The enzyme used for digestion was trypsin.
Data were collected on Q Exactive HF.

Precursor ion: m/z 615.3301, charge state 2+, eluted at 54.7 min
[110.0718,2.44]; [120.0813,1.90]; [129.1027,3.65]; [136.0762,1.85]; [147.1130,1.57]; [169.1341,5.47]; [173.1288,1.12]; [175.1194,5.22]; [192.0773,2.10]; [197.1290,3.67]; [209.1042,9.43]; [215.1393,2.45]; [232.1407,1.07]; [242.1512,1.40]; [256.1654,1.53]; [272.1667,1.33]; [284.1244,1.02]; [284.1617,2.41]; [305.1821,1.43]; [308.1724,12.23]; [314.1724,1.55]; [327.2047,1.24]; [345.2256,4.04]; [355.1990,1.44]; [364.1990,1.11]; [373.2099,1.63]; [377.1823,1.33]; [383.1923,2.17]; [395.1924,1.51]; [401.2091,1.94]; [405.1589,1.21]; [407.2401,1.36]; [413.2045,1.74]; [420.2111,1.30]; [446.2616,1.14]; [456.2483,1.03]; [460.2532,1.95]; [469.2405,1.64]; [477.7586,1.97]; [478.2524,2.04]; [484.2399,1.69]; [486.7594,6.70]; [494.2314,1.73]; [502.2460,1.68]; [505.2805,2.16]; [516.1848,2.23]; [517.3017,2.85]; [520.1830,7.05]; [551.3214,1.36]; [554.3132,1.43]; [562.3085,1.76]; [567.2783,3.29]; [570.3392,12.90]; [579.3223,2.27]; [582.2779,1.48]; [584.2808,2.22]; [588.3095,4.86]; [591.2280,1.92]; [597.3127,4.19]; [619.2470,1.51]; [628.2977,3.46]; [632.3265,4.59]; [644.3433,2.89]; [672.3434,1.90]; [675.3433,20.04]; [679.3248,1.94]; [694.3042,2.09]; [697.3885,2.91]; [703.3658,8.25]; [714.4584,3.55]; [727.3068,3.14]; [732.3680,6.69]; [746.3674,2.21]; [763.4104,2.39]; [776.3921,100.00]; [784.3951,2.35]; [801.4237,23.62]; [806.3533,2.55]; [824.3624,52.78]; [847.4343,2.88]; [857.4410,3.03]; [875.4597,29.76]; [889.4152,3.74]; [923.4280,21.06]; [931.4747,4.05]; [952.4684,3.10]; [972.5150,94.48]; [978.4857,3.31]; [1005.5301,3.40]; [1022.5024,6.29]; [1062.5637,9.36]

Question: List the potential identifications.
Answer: SGLPVTSQDAVR [0.99]

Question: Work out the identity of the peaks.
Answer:
175.1194: y1
345.2256: y3
460.2532: y4
588.3095: y5
675.3433: y6
776.3921: y7
875.4597: y8
972.5150: y9
486.7594: y9(2+)
355.1990: b4
477.7586: y9-18(2+)
478.2524: y9-17(2+)
327.2047: a4
169.1341: int PV-28
197.1290: int PV
628.2977: int PVTSQD
Likely also present: AHVVPC(+57.02)FDASK [z=2] - y1 147.1130, b2 209.1042, y3 305.1821, b3 308.1724, b4 407.2401, y4 420.2111, y5 567.2783, y6 727.3068, y7 824.3624, y8 923.4280, y9 1022.5024